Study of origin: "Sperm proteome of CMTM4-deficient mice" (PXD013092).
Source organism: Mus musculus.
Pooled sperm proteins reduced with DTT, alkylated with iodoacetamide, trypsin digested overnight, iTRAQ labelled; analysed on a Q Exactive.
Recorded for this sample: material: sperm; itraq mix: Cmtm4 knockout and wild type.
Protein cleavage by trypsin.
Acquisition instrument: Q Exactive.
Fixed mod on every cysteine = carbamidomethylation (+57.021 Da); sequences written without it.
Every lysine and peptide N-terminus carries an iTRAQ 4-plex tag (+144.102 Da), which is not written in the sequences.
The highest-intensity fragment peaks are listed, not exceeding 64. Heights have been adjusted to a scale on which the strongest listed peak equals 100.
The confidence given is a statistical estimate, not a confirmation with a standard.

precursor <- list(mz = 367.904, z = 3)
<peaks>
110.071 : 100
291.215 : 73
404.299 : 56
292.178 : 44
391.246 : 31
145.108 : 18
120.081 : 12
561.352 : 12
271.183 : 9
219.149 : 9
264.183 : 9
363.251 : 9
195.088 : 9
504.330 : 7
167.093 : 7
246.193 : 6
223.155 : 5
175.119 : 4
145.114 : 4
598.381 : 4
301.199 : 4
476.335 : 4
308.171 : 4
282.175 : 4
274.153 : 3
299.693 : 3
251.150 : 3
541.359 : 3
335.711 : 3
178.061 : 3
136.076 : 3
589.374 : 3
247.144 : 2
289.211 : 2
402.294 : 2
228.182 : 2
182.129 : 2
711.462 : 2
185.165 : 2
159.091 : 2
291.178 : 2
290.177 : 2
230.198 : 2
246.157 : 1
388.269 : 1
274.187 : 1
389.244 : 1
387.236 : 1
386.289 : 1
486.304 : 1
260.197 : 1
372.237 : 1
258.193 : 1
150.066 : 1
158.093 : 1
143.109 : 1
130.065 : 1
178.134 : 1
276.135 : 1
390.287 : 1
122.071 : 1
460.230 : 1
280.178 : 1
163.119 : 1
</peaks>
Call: FVIGHLK
Confidence: 0.99
Chemical formula: C48[13C]6H88N12[15N]2O10
Calculated mass: 1100.6950 Da
Intensity explained: 83%
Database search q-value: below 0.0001
Precursor neutral mass: 1100.690 Da
Order taken from the database: none
Fragment annotation:
<peaks>
110.071 : 100 <immonium H>
291.215 : 73 <y1>
404.299 : 56 <y2>
292.178 : 44 <b1>
391.246 : 31 <b2>
145.108 : 18 <intact tag>
120.081 : 12 <immonium F>
561.352 : 12 <b4>
271.183 : 9 <y3²⁺>
219.149 : 9 <?>
264.183 : 9 <a1>
363.251 : 9 <a2>
195.088 : 9 <internal-GH>
504.330 : 7 <b3>
167.093 : 7 <internal-GH-CO>
246.193 : 6 <?>
223.155 : 5 <internal-HL-CO>
175.119 : 4 <?>
145.114 : 4 <?>
598.381 : 4 <y4>
301.199 : 4 <?>
476.335 : 4 <a3>
308.171 : 4 <internal-IGH>
282.175 : 4 <?>
274.153 : 3 <?>
299.693 : 3 <y4²⁺>
251.150 : 3 <internal-HL>
541.359 : 3 <y3>
335.711 : 3 <?>
178.061 : 3 <?>
136.076 : 3 <?>
589.374 : 3 <?>
247.144 : 2 <?>
289.211 : 2 <?>
402.294 : 2 <?>
228.182 : 2 <?>
182.129 : 2 <?>
711.462 : 2 <y5>
185.165 : 2 <?>
159.091 : 2 <?>
291.178 : 2 <y4-NH3²⁺>
290.177 : 2 <?>
230.198 : 2 <?>
246.157 : 1 <?>
388.269 : 1 <?>
274.187 : 1 <y1-NH3>
389.244 : 1 <?>
387.236 : 1 <?>
386.289 : 1 <y2-H2O>
486.304 : 1 <?>
260.197 : 1 <?>
372.237 : 1 <?>
258.193 : 1 <?>
150.066 : 1 <?>
158.093 : 1 <?>
143.109 : 1 <?>
130.065 : 1 <?>
178.134 : 1 <?>
276.135 : 1 <?>
390.287 : 1 <?>
122.071 : 1 <?>
460.230 : 1 <?>
280.178 : 1 <?>
163.119 : 1 <?>
</peaks>